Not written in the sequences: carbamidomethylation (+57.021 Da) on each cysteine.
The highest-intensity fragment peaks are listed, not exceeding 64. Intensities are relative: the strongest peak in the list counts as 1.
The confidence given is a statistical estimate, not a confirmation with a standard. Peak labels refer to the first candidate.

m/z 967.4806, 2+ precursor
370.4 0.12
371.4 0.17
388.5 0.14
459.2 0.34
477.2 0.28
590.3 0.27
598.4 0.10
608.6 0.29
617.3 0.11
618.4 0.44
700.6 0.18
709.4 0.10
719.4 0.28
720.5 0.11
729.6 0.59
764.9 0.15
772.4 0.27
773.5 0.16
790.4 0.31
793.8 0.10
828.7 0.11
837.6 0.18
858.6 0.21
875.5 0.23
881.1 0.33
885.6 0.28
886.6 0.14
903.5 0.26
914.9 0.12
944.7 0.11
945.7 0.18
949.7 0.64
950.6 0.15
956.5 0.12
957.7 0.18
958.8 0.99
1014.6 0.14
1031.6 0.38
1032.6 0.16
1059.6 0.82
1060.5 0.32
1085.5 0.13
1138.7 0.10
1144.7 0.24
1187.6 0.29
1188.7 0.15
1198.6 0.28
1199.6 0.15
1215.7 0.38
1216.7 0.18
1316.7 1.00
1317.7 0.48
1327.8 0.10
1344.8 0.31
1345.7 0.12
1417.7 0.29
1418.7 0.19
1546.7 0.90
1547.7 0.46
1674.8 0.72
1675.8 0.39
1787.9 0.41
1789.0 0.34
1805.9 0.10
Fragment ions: 388.5 (y3 +QLK), 618.4 (y5 +TE), 875.5 (y7 +QE), 1031.6 (y8 +R), 1144.7 (y9 +L), 1215.7 (y10 +A), 608.6 (y10²⁺), 1344.8 (y11 +E), 729.6 (y12²⁺ +L), 837.6 (y14²⁺ +SE), 881.1 (y15²⁺ +S), 477.2 (b4), 590.3 (b5 +L), 719.4 (b6 +E), 790.4 (b7 +A), 903.5 (b8 +L), 1059.6 (b9 +R), 1187.6 (b10 +Q), 1316.7 (b11 +E), 1417.7 (b12 +T), 709.4 (b12²⁺), 1546.7 (b13 +E), 1674.8 (b14 +Q), 1787.9 (b15 +L), 370.4 (y3-H2O), 371.4 (y3-NH3), 1014.6 (y8-NH3), 1327.8 (y11-NH3), 828.7 (y14-H2O²⁺), 459.2 (b4-H2O), 772.4 (b7-H2O), 885.6 (b8-H2O or b15-H2O²⁺), 958.8 (prec-H2O²⁺), 720.5 (b6+i), 773.5 (b7-H2O+i), 1032.6 (y8+i), 1060.5 (b9+i), 1188.7 (b10+i), 1216.7 (y10+i), 1317.7 (b11+i), 1345.7 (y11+i), 1418.7 (b12+i), 1547.7 (b13+i), 1675.8 (b14+i), 1789.0 (b15+i)
Potential peptides: {"(+42.01)-MSSELEALRQETEQLK": 0.99}
Chemical formula: C80H136N22O31S
Calculated monoisotopic mass: 1932.9463 Da
Precursor error: +0.2 ppm
Intensity explained: 82%
Source protein: Guanine nucleotide-binding protein subunit beta (CGI_10019080, K1PWZ3)
Protein positions: 1-16
Order not shown by the fragments: S3-E4

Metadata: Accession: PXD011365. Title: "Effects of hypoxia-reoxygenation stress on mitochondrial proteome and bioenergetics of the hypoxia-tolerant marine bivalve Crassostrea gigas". The analysed material came from Magallana gigas. Conditions of this sample: material: gill mitochondria; extract: phosphoprotein-enriched mitochondrial proteins. The proteins were cleaved with trypsin. Ions fragmented via CID. Fragment masses are of low resolution, good to about 0.5 m/z.